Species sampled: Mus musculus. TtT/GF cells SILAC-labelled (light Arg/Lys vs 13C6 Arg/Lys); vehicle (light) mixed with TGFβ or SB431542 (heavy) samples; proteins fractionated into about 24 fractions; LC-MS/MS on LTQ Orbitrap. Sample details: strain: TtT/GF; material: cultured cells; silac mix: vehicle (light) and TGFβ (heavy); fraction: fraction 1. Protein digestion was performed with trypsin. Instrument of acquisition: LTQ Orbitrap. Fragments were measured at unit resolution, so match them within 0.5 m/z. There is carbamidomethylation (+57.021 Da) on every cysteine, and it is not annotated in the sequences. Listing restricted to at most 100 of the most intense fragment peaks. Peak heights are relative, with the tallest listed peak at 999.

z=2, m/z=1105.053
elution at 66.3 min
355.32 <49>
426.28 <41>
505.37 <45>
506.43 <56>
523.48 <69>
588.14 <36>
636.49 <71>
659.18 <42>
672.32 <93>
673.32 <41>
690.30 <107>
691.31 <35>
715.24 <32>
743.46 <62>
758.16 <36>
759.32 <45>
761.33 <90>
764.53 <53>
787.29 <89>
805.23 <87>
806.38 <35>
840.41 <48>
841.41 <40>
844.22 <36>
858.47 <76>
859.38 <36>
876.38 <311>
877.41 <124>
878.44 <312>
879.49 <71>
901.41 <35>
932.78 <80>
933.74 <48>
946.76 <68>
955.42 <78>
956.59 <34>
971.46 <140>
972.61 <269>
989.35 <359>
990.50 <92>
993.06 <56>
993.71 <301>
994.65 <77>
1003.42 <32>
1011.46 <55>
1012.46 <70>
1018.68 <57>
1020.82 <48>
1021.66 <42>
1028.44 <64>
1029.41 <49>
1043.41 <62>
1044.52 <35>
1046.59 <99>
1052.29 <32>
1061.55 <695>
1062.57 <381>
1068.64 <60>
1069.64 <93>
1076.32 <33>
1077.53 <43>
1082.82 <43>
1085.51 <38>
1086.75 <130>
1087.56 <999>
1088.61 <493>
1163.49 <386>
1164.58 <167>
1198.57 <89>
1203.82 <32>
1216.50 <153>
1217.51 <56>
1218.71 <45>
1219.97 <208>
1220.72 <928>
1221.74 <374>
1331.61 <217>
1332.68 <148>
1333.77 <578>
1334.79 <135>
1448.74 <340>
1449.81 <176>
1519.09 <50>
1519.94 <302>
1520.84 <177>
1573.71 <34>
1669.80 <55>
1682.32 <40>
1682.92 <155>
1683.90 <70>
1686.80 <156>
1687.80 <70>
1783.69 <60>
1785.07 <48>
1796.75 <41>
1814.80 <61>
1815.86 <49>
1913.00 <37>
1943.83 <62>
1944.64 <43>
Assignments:
mz,ion
523.48,y4+
636.49,y5+ +I
764.53,y6+ +Q
878.44,y7+ +N
993.71,y8+ +D
1163.49,y10+ +GL
1220.72,y11+ +G
1333.77,y12+ +I
1448.74,y13+ +D
1519.94,y14+ +A
1682.92,y15+ +Y
1913.00,y17+ +ET
1069.64,y19++ +PQ
426.28,b4+
690.30,b6+ +TY
761.33,b7+ +A
876.38,b8+ +D
989.35,b9+ +I
1046.59,b10+ +G
1216.50,b12+ +GL
1331.61,b13+ +D
1573.71,b15+ +NQ
1686.80,b16+ +I
1814.80,b17+ +Q
1943.83,b18+ +E
505.37,y4-H2O+
506.43,y4-NH3+
672.32,b6-H2O+
743.46,b7-H2O+
858.47,b8-H2O+
971.46,b9-H2O+
972.61,b9-NH3+
1028.44,b10-H2O+
1085.51,b11-H2O+
1198.57,b12-H2O+
1669.80,b16-NH3+
1796.75,b17-H2O+
691.31,b6+ isotope
877.41,b8+ isotope
879.49,y7+ isotope
990.50,b9+ isotope
994.65,y8+ isotope
1164.58,y10+ isotope
1217.51,b12+ isotope
1221.74,y11+ isotope
1332.68,b13+ isotope
1334.79,y12+ isotope
1449.81,y13+ isotope
1520.84,y14+ isotope
1683.90,y15+ isotope
1687.80,b16+ isotope
1815.86,b17+ isotope
1944.64,b18+ isotope
Peptide matches: {"APQETYADIGGLDNQIQEIK[Label:13C(6)]": "99%"}
Molecular formula: C89[13C]6H151N25O35; Calculated mass: 2208.1006 Da; Bonds covered: 16 of 19; Protein's organism: Mus musculus; Observed mass: 2208.091 Da